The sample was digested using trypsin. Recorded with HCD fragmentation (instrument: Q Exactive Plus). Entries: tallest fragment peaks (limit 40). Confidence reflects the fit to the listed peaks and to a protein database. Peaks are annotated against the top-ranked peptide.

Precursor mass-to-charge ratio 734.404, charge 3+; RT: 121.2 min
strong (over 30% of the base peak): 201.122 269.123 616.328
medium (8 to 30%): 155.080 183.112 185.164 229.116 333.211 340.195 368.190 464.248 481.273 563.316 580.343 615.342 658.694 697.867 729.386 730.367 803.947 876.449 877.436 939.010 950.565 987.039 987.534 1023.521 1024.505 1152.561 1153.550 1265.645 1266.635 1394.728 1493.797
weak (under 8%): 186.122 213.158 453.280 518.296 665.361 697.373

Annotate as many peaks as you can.
y3 at 333.211; y5 at 518.296; y6 at 615.342; y7 at 729.386; y8 at 876.449; y9 at 1023.521; y10 at 1152.561; y11 at 1265.645; y12^2+ at 697.373; y18^2+ at 987.039; b2 at 229.116; a2 at 201.122; internal PGN at 269.123; internal PGNV at 368.190; internal PGNVL at 481.273; internal PGNVLV at 580.343

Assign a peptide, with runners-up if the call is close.
DLPGNVLVKLEFFNPANSVK (0.99)

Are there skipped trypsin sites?
Missed after K9; count 1.